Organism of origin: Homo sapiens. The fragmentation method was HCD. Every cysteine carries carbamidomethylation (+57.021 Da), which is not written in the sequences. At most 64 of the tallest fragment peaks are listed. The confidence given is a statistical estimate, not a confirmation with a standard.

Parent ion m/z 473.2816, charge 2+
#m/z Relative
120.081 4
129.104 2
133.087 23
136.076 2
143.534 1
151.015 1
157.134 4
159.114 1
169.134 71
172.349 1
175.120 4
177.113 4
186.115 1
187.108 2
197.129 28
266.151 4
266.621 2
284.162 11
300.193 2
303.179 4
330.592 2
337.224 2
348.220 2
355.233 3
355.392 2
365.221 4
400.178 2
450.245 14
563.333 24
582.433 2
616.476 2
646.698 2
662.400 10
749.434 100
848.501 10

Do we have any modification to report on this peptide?
Negative.

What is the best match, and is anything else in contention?
PVSVIFGAR 0.99

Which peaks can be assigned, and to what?
120.081 [F immonium]; 159.114 [int. VS-CO]; 169.134 [a2]; 175.120 [y1]; 187.108 [int. VS]; 197.129 [b2]; 266.151 [b3-H2O]; 284.162 [b3]; 300.193 [int. SVI]; 303.179 [y3]; 365.221 [b4-H2O]; 450.245 [y4]; 563.333 [y5]; 662.400 [y6]; 749.434 [y7]; 848.501 [y8]

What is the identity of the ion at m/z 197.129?
For m/z 197.129, the assignment is b2: the first 2 residues (PV), charge 1+.

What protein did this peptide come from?
1-acylglycerol-3-phosphate O-acyltransferase ABHD5 (ABHD5, Q8WTS1), residues 289 to 297.

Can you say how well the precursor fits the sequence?
The m/z should be 473.2795 in theory, so the error is +4.5 ppm.

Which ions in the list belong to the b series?
b2 and b3.